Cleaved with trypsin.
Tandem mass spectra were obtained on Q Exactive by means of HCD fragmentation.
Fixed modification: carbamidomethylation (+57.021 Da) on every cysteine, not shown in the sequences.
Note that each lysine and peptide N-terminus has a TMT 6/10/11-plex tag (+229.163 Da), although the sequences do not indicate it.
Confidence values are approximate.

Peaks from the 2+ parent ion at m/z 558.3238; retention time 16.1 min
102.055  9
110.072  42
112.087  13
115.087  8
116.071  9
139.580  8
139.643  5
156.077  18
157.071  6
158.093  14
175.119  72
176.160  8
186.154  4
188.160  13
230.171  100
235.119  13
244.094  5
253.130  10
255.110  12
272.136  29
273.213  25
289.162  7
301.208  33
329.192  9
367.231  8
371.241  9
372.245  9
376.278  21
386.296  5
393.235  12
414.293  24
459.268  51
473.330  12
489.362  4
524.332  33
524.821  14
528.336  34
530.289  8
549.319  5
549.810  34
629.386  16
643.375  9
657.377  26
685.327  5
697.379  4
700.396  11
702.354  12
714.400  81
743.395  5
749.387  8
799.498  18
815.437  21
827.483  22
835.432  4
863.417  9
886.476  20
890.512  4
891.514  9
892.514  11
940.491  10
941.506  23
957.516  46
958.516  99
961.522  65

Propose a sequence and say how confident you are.
ALNEGINR (confidence 99%)

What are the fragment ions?
| m/z | ion |
|---|---|
| 230.171 | whole tag |
| 714.400 | b5 |
| 175.119 | y1 |
| 459.268 | y4 |
| 528.336 | b3 |
| 549.810 | precursor-NH3++ |
| 301.208 | b1 |
| 272.136 | y2-NH3 |
| 657.377 | b4 |
| 273.213 | a1 |
| 414.293 | b2 |
| 827.483 | b6 |
| 815.437 | y7 |
| 629.386 | a4 |
| 158.093 | y1-NH3 |
| 112.087 | imm. R-NH3 |
| 702.354 | y6 |
| 102.055 | imm. E |
| 289.162 | y2 |
| 549.319 | precursor-H2O++ |
| 685.327 | y6-NH3 |
| 386.296 | a2 |
| 697.379 | b5-NH3 |